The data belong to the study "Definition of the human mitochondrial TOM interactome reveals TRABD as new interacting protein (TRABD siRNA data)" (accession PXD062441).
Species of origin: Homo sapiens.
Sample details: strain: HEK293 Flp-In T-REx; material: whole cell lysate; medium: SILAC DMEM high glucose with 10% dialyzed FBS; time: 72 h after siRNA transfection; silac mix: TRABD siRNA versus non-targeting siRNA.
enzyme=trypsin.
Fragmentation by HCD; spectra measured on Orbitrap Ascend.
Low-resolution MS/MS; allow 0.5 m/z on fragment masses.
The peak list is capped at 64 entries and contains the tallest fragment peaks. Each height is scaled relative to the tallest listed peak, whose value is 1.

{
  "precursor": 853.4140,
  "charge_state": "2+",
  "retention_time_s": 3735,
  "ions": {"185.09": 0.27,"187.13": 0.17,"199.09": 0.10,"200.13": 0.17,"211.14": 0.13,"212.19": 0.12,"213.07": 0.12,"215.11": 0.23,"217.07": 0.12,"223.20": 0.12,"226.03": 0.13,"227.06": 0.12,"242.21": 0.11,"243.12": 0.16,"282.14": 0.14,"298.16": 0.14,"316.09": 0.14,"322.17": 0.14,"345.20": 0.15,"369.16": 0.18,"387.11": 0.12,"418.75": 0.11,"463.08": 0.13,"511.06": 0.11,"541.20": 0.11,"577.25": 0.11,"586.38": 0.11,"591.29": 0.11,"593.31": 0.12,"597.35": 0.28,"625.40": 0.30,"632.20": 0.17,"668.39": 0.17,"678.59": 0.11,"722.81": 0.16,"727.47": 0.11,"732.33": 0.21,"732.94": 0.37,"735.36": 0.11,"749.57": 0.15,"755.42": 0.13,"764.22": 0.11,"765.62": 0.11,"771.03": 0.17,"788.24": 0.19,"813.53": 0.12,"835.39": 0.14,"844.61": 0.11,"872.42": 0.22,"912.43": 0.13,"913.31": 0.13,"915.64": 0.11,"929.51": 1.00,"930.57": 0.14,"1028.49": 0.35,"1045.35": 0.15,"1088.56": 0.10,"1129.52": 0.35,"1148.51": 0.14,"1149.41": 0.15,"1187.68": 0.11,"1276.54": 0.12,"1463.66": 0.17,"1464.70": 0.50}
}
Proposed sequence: DVTNFTVGGFAPMSPR(+10), probability 99%
Modified residues: a heavy SILAC label on R16 | Formula: C69[13C]6H114N16[15N]4O23S | Monoisotopic mass: 1704.8169 Da | Bonds covered: 12 of 15 | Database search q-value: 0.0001 | Source protein: Transcription elongation factor SPT5 (SUPT5H, O00267) | Protein positions: 653-668 | Protein's organism: Homo sapiens
Peak assignments:
y(1): 185.09
y(2): 282.14
y(3): 369.16
y(5): 597.35
y(6): 668.39
y(8): 872.42
y(9): 929.51
y(10): 1028.49
y(11): 1129.52
y(12): 1276.54
b(2): 215.11
b(3): 316.09
b(5): 577.25
y(9)-NH3: 912.43
b(3)-H2O: 298.16
a(2): 187.13
parent-H2O^2: 844.61
y(9)+i: 930.57